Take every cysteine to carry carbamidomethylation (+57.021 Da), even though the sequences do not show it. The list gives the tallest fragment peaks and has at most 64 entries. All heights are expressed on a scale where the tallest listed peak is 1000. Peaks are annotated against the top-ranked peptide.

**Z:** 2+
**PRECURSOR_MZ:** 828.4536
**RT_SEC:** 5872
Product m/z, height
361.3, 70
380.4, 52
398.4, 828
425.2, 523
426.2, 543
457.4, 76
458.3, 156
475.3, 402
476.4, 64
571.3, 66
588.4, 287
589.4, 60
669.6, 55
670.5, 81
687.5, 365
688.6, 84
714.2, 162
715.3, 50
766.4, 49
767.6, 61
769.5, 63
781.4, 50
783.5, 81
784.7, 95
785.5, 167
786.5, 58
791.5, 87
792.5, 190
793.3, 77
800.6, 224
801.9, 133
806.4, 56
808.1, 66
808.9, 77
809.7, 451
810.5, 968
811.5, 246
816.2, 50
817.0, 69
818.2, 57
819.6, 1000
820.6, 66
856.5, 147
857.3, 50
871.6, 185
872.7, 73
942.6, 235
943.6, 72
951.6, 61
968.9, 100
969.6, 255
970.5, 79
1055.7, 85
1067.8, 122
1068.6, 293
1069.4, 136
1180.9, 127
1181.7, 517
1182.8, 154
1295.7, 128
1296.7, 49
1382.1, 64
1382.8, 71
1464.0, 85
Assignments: 361.3 [y3 +SVR]; 475.3 [y4 +N]; 588.4 [y5 +L]; 687.5 [y6 +V]; 800.6 [y7 +L]; 871.6 [y8 +A]; 942.6 [y9 +A]; 1055.7 [y10 +L]; 785.5 [b8]; 856.5 [b9 +A]; 969.6 [b10 +L]; 1068.6 [b11 +V]; 1181.7 [b12 +L]; 1295.7 [b13 +N]; 1382.8 [b14 +S]; 457.4 [y4-H2O]; 458.3 [y4-NH3]; 571.3 [y5-NH3]; 669.6 [y6-H2O]; 670.5 [y6-NH3]; 783.5 [y7-NH3]; 951.6 [b10-H2O]; 819.6 [precursor-H2O++]; 476.4 [y4 isotope]; 589.4 [y5 isotope]; 688.6 [y6 isotope]; 786.5 [b8 isotope]; 857.3 [b9 isotope]; 872.7 [y8 isotope]; 943.6 [y9 isotope]; 970.5 [b10 isotope]; 1069.4 [b11 isotope]; 1182.8 [b12 isotope]; 1296.7 [b13 isotope]
Proposed peptide: DIEGDALAALVLNSVR (0.99)
Mods: none | Molecular formula: C71H122N20O25 | Calculated mass: 1654.8890 Da | Error: +2.2 ppm | Matched intensity: 51% | Species: Borreliella burgdorferi

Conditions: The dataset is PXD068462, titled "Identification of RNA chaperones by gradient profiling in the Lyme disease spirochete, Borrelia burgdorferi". The sample was taken from Borreliella burgdorferi. Experimental condition: run type: fraction series; strain: B31-5A4; material: cell lysate; medium: BSK-II medium; extract: glycerol gradient 10-40% fraction; fraction: fraction 7. Proteolysis was carried out with trypsin. Setup: LTQ Orbitrap Velos, CID. Fragment tolerance: 0.5 m/z.